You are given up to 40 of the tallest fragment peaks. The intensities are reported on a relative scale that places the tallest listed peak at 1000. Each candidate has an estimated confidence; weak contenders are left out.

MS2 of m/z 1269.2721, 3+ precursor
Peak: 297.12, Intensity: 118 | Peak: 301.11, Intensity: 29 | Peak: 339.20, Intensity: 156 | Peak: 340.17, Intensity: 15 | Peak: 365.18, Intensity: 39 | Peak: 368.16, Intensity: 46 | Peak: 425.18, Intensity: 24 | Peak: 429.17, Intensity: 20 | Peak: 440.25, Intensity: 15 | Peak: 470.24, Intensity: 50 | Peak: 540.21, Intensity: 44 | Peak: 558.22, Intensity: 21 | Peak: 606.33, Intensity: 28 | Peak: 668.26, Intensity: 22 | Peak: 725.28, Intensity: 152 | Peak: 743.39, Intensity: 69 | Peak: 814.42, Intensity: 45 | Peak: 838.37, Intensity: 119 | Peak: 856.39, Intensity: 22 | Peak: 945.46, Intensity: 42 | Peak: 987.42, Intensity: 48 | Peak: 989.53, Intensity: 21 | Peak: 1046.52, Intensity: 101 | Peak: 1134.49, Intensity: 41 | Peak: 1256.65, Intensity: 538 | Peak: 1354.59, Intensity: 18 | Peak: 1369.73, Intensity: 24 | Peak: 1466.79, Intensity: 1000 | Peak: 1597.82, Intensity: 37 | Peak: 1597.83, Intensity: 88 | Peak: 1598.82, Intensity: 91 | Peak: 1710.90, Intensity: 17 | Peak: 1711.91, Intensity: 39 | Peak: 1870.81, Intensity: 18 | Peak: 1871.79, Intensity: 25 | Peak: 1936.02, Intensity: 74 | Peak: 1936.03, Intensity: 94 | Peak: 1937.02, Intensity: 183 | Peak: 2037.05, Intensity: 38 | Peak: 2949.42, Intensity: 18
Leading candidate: EQGAGDQGLMFGYATNETPQLMPLPITMAHQLSMK
Conf.: 99%
Calculated mass: 3804.7984 Da; Bond coverage: 18 of 34; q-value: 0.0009; Protein: Methionine adenosyltransferase (metK, A0A060HM19); Protein's organism: Nitrososphaera viennensis; Measured neutral mass: 3804.794 Da; Residues whose order the peaks leave open: E1-D6, Q7-L9, G12-Y13, A14-E17, P19-Q20, P25-I26, Q31-L32, S33-K35
Fragment ions:
1466.79,y13
1256.65,y11
339.20,int(PQL)
725.28,b8-H2O
838.37,b9-H2O
297.12,b3-H2O
1046.52,y9
1936.02,y17
743.39,y6
470.24,int(PQLM)
987.42,b10
368.16,b4-H2O
814.42,y7
540.21,b6-H2O
945.46,y8
1134.49,b11
365.18,y3
2037.05,y18
1597.82,y14
301.11,int(GDQ)
606.33,y5
1369.73,y12
425.18,b5-H2O
856.39,b9
668.26,b7-H2O
558.22,b6
1354.59,b13
1870.81,b18
1710.90,y15
440.25,int(TPQL)

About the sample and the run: The sample was prepared from Nitrososphaera viennensis EN76. Conditions of this sample: strain: EN76; material: cells; treatment: copper limitation (TETA chelator); time: 13 days; extract: TRIzol protein extract. Protease for the digest: trypsin. Which instrument? Q Exactive Plus. The software merged each recognised isotope cluster into one peak at charge 1.